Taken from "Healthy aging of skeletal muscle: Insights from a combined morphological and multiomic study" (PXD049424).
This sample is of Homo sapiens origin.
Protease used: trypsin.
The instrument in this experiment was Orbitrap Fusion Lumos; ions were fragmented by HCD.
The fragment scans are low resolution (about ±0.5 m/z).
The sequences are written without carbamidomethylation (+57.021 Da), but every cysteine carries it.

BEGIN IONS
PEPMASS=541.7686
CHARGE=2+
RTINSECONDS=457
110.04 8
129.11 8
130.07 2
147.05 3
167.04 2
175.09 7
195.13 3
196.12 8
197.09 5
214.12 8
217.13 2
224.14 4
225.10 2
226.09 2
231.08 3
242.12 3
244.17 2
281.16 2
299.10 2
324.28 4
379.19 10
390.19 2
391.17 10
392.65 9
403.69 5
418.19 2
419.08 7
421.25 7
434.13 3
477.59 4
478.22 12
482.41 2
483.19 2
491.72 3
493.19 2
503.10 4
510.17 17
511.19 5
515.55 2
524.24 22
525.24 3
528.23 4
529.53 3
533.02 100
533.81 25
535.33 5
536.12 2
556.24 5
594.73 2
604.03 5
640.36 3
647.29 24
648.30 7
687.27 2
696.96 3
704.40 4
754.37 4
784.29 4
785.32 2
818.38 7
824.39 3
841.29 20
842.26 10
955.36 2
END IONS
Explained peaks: 175.09 (y1) | 379.19 (y3) | 510.17 (y4) | 647.29 (y5) | 784.29 (y6) | 392.65 (y6 2+) | 841.29 (y7) | 421.25 (y7 2+) | 478.22 (y8 2+) | 242.12 (b2) | 299.10 (b3) | 704.40 (b6) | 493.19 (y4-NH3) | 824.39 (y7-NH3) | 224.14 (b2-H2O) | 281.16 (b3-H2O) | 418.19 (b4-H2O) | 419.08 (b4-NH3) | 556.24 (b5-NH3) | 687.27 (b6-NH3) | 214.12 (a2) | 533.02 (parent-H2O 2+) | 110.04 (H immonium) | 511.19 (y4 isotope) | 648.30 (y5 isotope) | 785.32 (y6 isotope) | 842.26 (y7 isotope)
Candidate: QLGHHMGFR (confident)
Explained intensity: 62% | Bonds covered: 7 of 8 | Protein: Nebulin (NEB, P20929) | Species: Homo sapiens